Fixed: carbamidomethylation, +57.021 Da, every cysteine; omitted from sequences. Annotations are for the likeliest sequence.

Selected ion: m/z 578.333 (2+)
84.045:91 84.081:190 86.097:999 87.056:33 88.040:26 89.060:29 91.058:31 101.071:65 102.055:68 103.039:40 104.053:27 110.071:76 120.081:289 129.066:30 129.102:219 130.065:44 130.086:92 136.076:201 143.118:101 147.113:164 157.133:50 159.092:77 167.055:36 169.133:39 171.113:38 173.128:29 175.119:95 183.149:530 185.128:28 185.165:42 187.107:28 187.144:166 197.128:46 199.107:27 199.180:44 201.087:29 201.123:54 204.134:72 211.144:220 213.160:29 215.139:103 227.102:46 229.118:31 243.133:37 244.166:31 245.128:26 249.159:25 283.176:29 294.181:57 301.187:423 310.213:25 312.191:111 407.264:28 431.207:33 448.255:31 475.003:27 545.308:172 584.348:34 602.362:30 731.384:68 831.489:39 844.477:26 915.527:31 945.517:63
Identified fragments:
m/z 84.08: imm K-NH3
m/z 86.10: imm L/I
m/z 120.08: imm F
m/z 129.10: y1-H2O
m/z 130.09: y1-NH3
m/z 147.11: y1
m/z 159.09: imm W
m/z 183.15: a2
m/z 187.11: y2-NH3
m/z 187.14: IT-CO internal
m/z 197.13: IT-H2O internal
m/z 204.13: y2
m/z 211.14: b2
m/z 215.14: IT internal
m/z 245.13: PF internal
m/z 283.18: y3-H2O
m/z 294.18: b3-H2O
m/z 301.19: y3
m/z 312.19: b3
m/z 407.26: b4-H2O
m/z 431.21: WPF internal
m/z 448.26: y4
m/z 545.31: y5
m/z 731.38: y6
m/z 844.48: y7
m/z 945.52: y8
Match: PITIWPFPGK
Match confidence: very likely
Could also be: LPTWLVRDR (long shot)
Another sequence also explains some of the peaks.
Backbone bonds with an ion: 8 of 9

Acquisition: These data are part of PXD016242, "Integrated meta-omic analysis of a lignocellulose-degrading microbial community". Conditions of this sample: organism: SEM1b microbial consortium (Ruminiclostridium thermocellum, Coprothermobacter proteolyticus, Methanothermobacter thermautotrophicus and others); material: cells from culture; medium: spruce cellulose medium; time: 13 h. Digestion enzyme: trypsin. Precursors were fragmented using HCD; instrument: Q Exactive.